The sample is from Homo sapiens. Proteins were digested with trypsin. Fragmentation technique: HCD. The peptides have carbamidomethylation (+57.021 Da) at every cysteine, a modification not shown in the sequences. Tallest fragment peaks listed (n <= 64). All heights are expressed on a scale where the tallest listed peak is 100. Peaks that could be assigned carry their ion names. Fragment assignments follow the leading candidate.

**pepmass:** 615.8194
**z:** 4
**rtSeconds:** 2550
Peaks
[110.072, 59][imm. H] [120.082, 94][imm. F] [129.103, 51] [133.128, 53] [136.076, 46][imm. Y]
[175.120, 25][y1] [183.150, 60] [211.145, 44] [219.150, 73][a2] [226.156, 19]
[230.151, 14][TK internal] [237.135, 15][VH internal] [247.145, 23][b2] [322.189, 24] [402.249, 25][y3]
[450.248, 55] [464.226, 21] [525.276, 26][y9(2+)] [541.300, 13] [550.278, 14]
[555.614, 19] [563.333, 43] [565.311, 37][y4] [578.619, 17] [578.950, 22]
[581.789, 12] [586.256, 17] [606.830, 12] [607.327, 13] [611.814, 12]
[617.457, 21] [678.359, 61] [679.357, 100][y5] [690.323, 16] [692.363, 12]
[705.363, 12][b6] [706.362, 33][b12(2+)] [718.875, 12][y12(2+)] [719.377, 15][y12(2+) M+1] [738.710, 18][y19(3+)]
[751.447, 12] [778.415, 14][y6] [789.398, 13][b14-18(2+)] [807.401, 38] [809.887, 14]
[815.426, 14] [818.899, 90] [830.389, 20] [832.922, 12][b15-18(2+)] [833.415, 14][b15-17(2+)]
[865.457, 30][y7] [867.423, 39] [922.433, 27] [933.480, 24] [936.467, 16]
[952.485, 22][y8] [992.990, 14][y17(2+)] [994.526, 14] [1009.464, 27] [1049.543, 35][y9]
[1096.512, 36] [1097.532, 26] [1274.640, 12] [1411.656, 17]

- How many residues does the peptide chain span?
  21 residues.

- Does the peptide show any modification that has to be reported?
  Modifications to report: none.

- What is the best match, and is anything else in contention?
  FVTKNDGYVHIHPSSVNYQVR - 0.99
Likely also present: LPPKSEVSSDEDIQFR (3+), giving b2 211.15, y2 322.19, y3 450.25, y4 563.33, y5 678.36, y6 807.40, y7 922.43, y8 1009.46